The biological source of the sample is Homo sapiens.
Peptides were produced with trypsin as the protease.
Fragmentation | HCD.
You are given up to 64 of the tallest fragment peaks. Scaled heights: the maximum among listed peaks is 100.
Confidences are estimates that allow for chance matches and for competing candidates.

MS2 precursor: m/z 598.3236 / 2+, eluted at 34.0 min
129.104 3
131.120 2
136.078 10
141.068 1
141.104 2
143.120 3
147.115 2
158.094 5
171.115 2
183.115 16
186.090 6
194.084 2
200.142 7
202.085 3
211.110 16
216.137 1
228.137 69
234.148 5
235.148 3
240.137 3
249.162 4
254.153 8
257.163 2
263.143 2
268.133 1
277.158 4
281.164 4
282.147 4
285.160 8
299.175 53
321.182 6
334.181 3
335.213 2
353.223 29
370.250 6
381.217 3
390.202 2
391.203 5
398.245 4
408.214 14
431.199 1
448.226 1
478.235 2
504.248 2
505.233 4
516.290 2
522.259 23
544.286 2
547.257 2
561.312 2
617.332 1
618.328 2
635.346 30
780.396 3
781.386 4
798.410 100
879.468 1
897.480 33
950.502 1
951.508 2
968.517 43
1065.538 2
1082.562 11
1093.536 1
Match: LNAVYLNSSSK
Confidence in the match: very high
Modified residues: none
Elemental formula: C52H86N14O18
Calculated monoisotopic mass: 1194.6245 Da
Taxon: Homo sapiens
Neutral mass: 1194.633 Da
Order not fixed by the main ion series: none
Fragment assignments:
129.104 3 y1-18
131.120 2 unassigned
136.078 10 imm Y
141.068 1 unassigned
141.104 2 unassigned
143.120 3 internal AV-28
147.115 2 y1
158.094 5 internal NA-28
171.115 2 internal AV
183.115 16 unassigned
186.090 6 internal NA
194.084 2 unassigned
200.142 7 a2
202.085 3 internal NS
211.110 16 b2-17
216.137 1 y2-18
228.137 69 b2
234.148 5 y2
235.148 3 internal VY-28
240.137 3 unassigned
249.162 4 internal YL-28
254.153 8 unassigned
257.163 2 unassigned
263.143 2 internal VY
268.133 1 unassigned
277.158 4 internal YL
281.164 4 b3-18
282.147 4 b3-17
285.160 8 internal NAV
299.175 53 b3
321.182 6 y3
334.181 3 internal AVY
335.213 2 unassigned
353.223 29 unassigned
370.250 6 a4
381.217 3 b4-17
390.202 2 y4-18
391.203 5 internal YLN
398.245 4 b4
408.214 14 y4
431.199 1 unassigned
448.226 1 internal NAVY
478.235 2 internal YLNS
504.248 2 y5-18
505.233 4 y5-17
516.290 2 unassigned
522.259 23 y5
544.286 2 b5-17
547.257 2 unassigned
561.312 2 b5
617.332 1 y6-18
618.328 2 unassigned
635.346 30 y6
780.396 3 y7-18
781.386 4 y7-17
798.410 100 y7
879.468 1 y8-18
897.480 33 y8
950.502 1 y9-18
951.508 2 unassigned
968.517 43 y9
1065.538 2 y10-17
1082.562 11 y10
1093.536 1 unassigned